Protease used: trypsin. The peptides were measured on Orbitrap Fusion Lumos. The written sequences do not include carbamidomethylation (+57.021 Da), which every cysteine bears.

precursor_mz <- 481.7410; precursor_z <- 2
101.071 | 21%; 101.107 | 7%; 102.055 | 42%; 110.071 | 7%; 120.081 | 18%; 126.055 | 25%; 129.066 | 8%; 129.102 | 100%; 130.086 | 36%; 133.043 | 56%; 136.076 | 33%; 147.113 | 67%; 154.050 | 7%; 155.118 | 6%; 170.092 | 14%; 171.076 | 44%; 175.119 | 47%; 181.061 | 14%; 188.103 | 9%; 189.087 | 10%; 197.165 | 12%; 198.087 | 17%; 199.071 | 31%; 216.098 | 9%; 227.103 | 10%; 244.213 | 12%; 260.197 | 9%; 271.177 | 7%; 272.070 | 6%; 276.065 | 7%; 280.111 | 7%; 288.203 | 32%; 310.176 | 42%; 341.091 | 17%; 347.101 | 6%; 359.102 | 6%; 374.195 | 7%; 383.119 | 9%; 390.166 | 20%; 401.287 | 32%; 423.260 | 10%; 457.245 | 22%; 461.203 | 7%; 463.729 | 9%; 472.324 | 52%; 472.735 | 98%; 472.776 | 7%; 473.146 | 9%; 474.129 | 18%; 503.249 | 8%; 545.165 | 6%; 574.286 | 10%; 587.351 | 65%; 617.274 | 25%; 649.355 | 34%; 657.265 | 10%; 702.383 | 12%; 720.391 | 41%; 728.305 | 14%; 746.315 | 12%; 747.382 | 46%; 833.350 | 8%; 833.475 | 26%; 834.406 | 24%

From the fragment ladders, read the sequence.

Given a precursor m/z of 481.7410 and a charge of 2+, the neutral mass equals 961.467 Da.

The y ions, taken from the C-terminus, build up from water plus a proton (19.018):
y1 175.119: +156.101 = R
y2 288.203: +113.084 = L/I
y3 401.287: +113.084 = L/I
y4 472.324: +71.037 = A
y5 587.351: +115.027 = D
y6 747.382: +160.031 = C(+57.02)
y7 834.406: +87.024 = S
Step from the last y ion to MH+: 128.07 = Q

Result: QSCDALIR, 961.465 Da (calculated). Note that the steps do not separate L from I.

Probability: 99%
Fragment ions: 101.071 is a1; 133.043 is imm(C(cam)); 175.119 is y1; 188.103 is a2; 198.087 is b2-H2O; 199.071 is b2-NH3; 216.098 is b2; 271.177 is y2-NH3; 288.203 is y2; 347.101 is internal CDA; 359.102 is b3-NH3; 374.195 is y6++; 401.287 is y3; 472.324 is y4; 472.735 is precursor-H2O++; 473.146 is b4-H2O; 474.129 is b4-NH3; 545.165 is b5-NH3; 587.351 is y5; 657.265 is b6-H2O; 747.382 is y6; 834.406 is y7
Probably co-isolated: KLAPEYIK [z=2] - 147.113 is y1; 260.197 is y2; 423.260 is y3; 649.355 is y5; 702.383 is b6; 720.391 is y6; 833.475 is y7